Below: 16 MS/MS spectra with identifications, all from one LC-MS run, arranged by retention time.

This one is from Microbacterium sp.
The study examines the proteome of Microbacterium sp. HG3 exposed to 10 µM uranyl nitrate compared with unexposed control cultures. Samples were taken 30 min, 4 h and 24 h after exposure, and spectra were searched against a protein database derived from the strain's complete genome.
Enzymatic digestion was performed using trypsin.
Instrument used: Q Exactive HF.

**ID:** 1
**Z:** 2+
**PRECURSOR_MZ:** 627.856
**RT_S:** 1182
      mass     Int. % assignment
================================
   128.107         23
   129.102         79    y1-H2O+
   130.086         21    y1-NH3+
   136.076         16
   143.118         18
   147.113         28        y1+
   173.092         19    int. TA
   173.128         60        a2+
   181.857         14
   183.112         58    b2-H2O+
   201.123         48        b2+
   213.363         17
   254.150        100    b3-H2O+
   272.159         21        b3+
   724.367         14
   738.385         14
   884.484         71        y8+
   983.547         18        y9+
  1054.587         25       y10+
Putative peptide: VTAVGTHSELLK, fairly confident
Molecular formula: C55H95N15O18; Bonds covered: 4 of 11; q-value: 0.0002; Neutral mass: 1253.697 Da

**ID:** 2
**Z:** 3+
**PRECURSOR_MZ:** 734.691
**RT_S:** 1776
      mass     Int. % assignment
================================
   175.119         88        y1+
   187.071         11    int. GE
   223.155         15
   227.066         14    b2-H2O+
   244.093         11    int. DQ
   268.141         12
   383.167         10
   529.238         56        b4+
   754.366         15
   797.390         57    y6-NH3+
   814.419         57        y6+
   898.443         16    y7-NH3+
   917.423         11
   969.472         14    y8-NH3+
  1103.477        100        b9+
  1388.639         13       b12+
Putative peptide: [+42.0106]-SDQRPQYGELATPEEQRR, fairly confident
Molecular formula: C91H144N30O34; Bonds covered: 4 of 17; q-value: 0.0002; Neutral mass: 2201.051 Da

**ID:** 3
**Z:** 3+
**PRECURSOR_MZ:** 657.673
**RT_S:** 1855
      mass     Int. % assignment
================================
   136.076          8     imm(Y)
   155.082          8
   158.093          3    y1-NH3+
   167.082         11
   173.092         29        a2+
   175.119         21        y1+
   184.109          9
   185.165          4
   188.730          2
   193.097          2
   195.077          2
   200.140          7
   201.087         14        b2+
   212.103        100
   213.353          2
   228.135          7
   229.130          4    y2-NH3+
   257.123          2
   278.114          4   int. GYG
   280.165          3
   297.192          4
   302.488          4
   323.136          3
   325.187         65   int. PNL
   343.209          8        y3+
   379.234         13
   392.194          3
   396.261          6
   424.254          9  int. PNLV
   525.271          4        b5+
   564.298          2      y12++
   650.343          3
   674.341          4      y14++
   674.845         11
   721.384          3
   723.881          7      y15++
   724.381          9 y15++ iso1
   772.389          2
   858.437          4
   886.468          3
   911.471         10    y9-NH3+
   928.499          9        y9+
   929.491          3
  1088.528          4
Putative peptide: AEPNLVGYGAAPTSSGRPAR, fairly confident
Molecular formula: C84H135N27O28; Bonds covered: 7 of 19; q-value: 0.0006; Neutral mass: 1969.997 Da

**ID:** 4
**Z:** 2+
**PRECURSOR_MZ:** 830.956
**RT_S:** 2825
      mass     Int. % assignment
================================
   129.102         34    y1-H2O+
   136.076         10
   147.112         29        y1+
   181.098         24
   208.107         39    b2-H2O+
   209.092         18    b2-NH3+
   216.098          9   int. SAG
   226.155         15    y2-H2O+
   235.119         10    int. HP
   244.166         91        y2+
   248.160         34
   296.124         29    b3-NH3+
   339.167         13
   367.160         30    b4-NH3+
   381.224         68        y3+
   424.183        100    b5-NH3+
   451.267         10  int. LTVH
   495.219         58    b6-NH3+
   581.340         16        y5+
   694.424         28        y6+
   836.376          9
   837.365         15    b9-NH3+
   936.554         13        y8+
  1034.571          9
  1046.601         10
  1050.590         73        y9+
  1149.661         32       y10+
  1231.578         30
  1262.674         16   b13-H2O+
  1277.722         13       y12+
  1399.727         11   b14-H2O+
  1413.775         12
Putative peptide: QPSAGAVNEILTVHPK, confident
Molecular formula: C73H121N21O23; Bonds covered: 9 of 15; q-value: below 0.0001; From protein: Cell division protein SepF (sepF, A0ACD4BAF6); Neutral mass: 1659.897 Da

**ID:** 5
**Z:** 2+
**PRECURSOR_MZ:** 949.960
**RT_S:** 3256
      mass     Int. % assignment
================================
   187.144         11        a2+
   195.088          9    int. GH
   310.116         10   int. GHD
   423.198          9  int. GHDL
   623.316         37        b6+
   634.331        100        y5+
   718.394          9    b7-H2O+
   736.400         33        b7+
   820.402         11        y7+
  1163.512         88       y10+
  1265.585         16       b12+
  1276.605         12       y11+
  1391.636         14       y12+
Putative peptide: TLVGHDLPMDADPAQYR, fairly confident
Molecular formula: C82H127N23O27S; Bonds covered: 5 of 16; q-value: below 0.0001; Neutral mass: 1897.905 Da

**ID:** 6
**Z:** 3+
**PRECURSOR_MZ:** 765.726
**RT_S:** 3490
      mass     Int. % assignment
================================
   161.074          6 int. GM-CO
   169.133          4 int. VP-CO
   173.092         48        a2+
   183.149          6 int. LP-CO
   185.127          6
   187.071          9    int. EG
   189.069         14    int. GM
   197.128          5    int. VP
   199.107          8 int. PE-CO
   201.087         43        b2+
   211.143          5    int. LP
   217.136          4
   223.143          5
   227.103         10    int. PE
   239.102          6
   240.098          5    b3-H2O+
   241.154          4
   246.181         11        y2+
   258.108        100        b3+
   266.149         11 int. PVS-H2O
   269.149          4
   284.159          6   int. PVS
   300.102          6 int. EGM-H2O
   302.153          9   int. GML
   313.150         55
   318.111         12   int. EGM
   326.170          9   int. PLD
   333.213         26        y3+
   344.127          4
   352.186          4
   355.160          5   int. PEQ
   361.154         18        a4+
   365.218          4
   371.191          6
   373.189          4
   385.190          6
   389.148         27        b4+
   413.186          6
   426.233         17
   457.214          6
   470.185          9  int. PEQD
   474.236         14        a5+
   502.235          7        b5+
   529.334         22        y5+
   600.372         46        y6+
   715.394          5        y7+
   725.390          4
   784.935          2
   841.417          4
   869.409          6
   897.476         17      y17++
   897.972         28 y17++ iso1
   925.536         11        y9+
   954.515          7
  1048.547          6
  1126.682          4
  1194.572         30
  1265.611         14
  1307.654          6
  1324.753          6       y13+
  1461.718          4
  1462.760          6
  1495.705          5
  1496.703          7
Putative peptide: AEGMLPEQDGSRVPLDAPVSVK, confident
Molecular formula: C98H163N27O34S; Bonds covered: 11 of 21; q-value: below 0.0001; Neutral mass: 2294.156 Da

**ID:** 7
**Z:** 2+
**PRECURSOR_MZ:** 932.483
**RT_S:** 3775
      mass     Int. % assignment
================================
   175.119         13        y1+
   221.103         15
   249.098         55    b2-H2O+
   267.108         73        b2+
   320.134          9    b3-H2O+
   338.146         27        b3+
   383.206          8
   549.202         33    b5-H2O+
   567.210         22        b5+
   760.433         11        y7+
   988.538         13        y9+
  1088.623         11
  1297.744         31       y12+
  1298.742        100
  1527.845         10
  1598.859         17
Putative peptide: EHANDPIVLDVQGLSTR, fairly confident
Molecular formula: C79H130N24O28; Bonds covered: 6 of 16; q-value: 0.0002; Neutral mass: 1862.951 Da

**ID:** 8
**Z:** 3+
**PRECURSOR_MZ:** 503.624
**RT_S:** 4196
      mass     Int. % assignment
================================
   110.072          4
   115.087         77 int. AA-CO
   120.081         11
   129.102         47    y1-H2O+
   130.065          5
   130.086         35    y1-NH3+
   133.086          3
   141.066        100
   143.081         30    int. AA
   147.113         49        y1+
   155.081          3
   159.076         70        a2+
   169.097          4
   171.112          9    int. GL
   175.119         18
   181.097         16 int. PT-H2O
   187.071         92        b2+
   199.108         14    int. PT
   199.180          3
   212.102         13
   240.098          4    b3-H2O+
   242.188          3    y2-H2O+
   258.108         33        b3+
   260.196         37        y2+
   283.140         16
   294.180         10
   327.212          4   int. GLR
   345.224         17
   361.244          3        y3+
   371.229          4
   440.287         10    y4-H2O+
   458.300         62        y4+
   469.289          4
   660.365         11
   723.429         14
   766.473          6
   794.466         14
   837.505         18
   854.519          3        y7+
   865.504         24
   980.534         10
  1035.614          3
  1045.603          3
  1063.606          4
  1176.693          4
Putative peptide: ADAAGLRPWIPTLK, confident
Molecular formula: C70H113N19O18; Bonds covered: 7 of 13; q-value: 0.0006; Neutral mass: 1507.850 Da

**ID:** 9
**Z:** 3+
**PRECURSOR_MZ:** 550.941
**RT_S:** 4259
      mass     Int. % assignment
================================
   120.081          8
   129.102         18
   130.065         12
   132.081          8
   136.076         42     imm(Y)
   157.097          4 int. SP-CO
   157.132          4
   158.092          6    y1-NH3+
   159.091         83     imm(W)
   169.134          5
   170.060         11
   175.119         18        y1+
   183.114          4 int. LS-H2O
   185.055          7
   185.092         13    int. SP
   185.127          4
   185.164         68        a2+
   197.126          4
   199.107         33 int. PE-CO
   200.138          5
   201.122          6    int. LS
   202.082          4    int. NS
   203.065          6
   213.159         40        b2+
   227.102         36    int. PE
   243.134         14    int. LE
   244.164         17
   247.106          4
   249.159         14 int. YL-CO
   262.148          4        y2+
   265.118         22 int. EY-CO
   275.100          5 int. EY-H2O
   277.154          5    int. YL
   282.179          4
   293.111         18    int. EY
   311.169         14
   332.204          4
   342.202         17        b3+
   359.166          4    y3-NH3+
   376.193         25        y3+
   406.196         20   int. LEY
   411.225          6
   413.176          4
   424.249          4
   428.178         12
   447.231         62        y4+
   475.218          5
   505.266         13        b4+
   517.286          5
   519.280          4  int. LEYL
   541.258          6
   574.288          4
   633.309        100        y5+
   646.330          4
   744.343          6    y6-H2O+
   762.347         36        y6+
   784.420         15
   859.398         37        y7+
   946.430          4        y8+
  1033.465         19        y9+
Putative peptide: VLEYLSSPEWANSR, confident
Molecular formula: C74H111N19O24; Bonds covered: 12 of 13; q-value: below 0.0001; Neutral mass: 1649.801 Da

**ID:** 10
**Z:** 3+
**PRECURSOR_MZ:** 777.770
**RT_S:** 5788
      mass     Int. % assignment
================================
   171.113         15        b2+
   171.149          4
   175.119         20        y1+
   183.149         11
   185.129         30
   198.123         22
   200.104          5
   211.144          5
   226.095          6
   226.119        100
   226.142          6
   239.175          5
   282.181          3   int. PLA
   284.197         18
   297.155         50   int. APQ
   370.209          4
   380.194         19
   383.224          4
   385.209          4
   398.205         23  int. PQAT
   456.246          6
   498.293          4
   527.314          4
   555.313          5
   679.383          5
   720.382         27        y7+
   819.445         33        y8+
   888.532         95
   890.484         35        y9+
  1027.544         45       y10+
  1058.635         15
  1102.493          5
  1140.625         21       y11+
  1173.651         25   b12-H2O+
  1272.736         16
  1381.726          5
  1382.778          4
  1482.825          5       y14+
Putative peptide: VAPQATPLATQLLHAVGFAQAAR, fairly confident
Molecular formula: C105H171N31O29; Bonds covered: 8 of 22; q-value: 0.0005; Neutral mass: 2330.288 Da
Likely interfering peptide: IAVVDGIPVIAYGIR (2+, m/z 778.47): b2+ 185.129, b3+ 284.197, b5+ 498.293, b6+ 555.313, y8+ 888.532, y10+ 1058.635, y12+ 1272.736

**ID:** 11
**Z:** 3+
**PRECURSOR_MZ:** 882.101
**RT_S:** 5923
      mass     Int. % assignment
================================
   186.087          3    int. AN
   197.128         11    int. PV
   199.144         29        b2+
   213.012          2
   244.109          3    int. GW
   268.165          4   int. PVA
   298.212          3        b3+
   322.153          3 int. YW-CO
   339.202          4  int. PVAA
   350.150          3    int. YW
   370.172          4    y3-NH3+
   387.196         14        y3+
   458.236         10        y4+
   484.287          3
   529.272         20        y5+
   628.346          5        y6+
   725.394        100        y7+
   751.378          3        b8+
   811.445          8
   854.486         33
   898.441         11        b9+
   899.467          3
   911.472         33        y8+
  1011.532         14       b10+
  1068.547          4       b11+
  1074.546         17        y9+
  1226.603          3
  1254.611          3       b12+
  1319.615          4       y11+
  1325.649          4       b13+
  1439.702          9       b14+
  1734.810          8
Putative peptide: VVVSDGGHFIGWANMYWPVAAPDR, confident
Molecular formula: C123H174N32O32S; Bonds covered: 16 of 23; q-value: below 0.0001; Neutral mass: 2643.281 Da

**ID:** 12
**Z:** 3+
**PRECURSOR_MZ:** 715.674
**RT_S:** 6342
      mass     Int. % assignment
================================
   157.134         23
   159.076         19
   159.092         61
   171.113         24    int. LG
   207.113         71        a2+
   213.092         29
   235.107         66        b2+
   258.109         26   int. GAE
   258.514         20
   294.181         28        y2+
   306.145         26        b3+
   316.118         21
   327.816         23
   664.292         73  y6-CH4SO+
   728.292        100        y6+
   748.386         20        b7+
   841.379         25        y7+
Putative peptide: YAALTDILGAEDALGDM[+15.9949]DFK, fairly confident
Molecular formula: C94H145N21O34S; Bonds covered: 6 of 19; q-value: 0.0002; Neutral mass: 2144.000 Da

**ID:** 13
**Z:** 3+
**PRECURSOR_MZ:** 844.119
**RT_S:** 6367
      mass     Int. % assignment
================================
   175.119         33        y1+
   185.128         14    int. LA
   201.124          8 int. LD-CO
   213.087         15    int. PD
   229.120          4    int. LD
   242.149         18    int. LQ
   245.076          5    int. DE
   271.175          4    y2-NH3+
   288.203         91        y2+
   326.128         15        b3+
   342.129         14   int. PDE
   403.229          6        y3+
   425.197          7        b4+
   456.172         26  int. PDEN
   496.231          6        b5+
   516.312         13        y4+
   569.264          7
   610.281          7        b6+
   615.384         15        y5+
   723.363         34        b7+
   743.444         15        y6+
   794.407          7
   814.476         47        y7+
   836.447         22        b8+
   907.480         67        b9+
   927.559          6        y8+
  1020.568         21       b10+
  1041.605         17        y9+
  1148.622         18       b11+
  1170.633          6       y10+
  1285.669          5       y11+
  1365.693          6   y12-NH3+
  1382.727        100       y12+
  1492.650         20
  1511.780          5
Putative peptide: GMHVANLLALQPDENIAQVLDIR, confident
Molecular formula: C110H184N32O34S; Bonds covered: 20 of 22; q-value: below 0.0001; From protein: DNA gyrase subunit A (gyrA, A0ACD4B600); Neutral mass: 2529.335 Da

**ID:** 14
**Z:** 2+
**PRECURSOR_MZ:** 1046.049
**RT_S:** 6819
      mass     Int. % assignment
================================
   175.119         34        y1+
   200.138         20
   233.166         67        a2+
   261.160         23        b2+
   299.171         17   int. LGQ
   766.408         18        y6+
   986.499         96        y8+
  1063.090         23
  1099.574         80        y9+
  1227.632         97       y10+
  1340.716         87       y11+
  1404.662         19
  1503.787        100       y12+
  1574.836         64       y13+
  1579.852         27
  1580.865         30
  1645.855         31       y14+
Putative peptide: FLGQAAYLQLGYFETLTR, confident
Molecular formula: C99H147N23O27; Bonds covered: 10 of 17; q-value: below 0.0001; Neutral mass: 2090.083 Da

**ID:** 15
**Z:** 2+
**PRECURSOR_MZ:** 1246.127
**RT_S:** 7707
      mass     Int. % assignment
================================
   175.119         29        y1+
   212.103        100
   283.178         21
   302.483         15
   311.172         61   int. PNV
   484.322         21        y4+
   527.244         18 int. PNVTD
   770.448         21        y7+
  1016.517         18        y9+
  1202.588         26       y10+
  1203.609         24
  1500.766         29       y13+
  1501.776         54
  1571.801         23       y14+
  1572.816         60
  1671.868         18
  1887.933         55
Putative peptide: FFPNVTDVAGQLWMDANTPLVR, fairly confident
Molecular formula: C114H171N29O32S; Bonds covered: 7 of 21; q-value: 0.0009; Neutral mass: 2490.239 Da

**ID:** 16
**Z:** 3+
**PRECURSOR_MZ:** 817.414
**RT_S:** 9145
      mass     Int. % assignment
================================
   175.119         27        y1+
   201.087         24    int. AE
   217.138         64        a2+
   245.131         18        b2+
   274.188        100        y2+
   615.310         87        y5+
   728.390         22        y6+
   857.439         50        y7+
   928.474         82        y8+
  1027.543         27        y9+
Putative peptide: MLAEGAVFSAFLDAVAELPEDVR, fairly confident
Molecular formula: C110H172N26O35S; Bonds covered: 8 of 22; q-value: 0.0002; Neutral mass: 2449.220 Da